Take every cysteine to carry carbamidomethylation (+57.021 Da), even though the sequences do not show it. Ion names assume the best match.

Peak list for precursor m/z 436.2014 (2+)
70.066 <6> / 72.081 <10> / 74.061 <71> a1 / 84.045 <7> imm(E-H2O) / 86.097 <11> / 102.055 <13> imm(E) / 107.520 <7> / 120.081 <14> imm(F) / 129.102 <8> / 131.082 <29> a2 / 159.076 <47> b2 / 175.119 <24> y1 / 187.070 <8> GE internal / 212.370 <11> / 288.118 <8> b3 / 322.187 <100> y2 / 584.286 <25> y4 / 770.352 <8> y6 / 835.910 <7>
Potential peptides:
#1 TGEFDFR | 99%
Mods: none | Calculated mass: 870.3872 Da | Mass error: +1.2 ppm | Intensity explained: 85% | Stretches of unproven order: F4-D5

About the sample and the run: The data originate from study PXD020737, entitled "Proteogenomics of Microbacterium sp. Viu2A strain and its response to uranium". Sample source (organism): Microbacterium sp. Shotgun proteomics of the bacterium Microbacterium sp. Viu2A exposed to 10 µM uranyl nitrate versus an unexposed control. Cells were sampled 30 min, 4 h and 24 h after exposure, and proteins were identified against a database derived from the strain's complete genome. Digestion: trypsin. Data were collected on Q Exactive HF.